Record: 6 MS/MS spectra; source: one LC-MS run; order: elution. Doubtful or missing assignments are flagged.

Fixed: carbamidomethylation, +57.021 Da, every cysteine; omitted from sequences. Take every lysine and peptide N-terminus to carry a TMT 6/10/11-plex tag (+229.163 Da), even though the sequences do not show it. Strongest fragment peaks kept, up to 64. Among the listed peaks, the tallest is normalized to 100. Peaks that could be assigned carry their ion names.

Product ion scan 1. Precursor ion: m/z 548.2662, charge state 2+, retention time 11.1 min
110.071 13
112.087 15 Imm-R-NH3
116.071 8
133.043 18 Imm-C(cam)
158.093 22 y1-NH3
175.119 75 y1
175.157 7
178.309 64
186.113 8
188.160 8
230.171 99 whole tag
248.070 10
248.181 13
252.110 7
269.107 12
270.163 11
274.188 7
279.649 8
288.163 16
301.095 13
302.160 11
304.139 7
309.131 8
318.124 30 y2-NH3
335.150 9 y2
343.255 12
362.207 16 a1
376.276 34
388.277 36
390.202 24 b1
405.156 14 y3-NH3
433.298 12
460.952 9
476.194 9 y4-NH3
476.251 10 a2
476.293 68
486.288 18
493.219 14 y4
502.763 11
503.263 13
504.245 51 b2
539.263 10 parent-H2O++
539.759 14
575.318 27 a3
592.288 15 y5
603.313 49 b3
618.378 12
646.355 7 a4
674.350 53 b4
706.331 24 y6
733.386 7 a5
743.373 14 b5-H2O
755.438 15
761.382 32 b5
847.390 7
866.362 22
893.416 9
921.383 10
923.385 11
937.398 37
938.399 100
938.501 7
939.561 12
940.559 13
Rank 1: CNVASCR
Match confidence: 99%

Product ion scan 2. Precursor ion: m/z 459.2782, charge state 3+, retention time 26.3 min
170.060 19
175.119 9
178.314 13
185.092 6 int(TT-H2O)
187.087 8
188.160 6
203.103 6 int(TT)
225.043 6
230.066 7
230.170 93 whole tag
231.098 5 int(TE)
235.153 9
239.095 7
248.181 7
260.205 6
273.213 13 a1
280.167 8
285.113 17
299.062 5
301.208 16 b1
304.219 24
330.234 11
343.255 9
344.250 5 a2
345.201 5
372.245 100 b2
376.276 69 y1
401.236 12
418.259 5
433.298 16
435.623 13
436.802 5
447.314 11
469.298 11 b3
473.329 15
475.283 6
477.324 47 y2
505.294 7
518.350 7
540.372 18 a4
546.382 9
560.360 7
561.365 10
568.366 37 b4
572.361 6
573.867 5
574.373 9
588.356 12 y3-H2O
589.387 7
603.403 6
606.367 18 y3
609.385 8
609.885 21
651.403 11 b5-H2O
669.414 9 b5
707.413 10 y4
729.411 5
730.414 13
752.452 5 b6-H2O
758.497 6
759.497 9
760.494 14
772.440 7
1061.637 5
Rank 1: AAPVTTETK
Match confidence: 99%

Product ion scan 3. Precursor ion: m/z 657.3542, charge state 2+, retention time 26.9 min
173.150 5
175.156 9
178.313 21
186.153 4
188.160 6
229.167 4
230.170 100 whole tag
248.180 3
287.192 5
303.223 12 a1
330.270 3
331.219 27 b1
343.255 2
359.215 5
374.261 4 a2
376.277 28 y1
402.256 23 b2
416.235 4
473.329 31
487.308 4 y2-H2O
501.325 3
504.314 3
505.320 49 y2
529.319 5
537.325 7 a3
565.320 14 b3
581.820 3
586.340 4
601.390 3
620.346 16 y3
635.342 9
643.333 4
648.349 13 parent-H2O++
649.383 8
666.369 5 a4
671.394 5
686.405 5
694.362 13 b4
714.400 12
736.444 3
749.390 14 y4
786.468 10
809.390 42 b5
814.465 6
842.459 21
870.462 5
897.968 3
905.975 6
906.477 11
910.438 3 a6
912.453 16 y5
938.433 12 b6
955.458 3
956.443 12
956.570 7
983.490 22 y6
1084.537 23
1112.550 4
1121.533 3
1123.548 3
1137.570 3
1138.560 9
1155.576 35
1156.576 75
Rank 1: TAYEDEK
Match confidence: 99%
Likely interfering peptide: EGLGQQPK, 2+, precursor 657.89. Ions: b2 416.235, y2 473.329, b3 529.319, b4 586.340, y3 601.390, b5 714.400, y5 786.468, b6 842.459, y7 956.570

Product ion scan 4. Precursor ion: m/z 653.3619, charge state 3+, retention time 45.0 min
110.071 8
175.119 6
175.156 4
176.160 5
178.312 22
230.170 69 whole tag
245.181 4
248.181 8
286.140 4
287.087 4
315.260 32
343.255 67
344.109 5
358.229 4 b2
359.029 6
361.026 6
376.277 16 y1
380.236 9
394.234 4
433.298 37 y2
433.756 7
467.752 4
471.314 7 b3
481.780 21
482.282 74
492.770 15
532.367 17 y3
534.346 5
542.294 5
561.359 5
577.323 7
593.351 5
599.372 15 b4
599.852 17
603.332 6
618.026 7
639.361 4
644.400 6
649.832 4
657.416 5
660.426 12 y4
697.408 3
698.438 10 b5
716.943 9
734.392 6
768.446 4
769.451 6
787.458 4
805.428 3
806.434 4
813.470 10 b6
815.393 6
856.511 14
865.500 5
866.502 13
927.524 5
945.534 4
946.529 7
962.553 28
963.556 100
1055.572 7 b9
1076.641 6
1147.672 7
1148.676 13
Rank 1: AGLQVDNGANEQVGK
Match confidence: 99%

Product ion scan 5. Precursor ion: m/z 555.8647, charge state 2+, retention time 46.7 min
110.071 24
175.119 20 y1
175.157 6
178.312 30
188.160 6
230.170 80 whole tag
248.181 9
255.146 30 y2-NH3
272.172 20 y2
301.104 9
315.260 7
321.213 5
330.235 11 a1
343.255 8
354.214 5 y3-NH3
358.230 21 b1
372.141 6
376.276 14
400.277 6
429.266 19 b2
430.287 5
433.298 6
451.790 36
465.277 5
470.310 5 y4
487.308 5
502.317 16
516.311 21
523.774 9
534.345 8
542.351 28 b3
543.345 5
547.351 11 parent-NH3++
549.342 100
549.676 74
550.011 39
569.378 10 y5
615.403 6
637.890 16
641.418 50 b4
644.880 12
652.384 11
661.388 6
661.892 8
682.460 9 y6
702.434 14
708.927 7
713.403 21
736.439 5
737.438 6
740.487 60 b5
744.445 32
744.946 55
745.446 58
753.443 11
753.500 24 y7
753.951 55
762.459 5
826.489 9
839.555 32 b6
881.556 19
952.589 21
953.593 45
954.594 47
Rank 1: QALVVVPR
Match confidence: 99%

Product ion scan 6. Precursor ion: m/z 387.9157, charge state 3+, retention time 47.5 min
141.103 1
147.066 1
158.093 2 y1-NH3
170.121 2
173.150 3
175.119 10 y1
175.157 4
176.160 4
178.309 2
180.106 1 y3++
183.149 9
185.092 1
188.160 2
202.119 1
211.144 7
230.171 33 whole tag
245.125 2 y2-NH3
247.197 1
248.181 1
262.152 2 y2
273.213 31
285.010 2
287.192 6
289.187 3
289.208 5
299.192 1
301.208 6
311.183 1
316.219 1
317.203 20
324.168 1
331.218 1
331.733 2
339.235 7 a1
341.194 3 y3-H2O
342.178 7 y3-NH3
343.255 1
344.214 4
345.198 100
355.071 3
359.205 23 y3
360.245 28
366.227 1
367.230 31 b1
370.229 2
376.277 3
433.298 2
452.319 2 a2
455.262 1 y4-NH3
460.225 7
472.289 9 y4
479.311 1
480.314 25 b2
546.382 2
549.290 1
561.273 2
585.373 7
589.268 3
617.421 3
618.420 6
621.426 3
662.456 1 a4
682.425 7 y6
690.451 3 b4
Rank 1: HILPLPSR
Match confidence: 40%
Alternative assignments: HILLPPSR (confidence 35%)

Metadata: The sample derives from Arabidopsis thaliana. Experimental condition: strain: Col-4; material: seedlings; genotype: wild type; medium: half-strength Murashige and Skoog, 1% sucrose, agar; fraction: 5. Proteins were proteolysed with trypsin. Note that the data were acquired on Orbitrap Fusion Lumos with HCD fragmentation.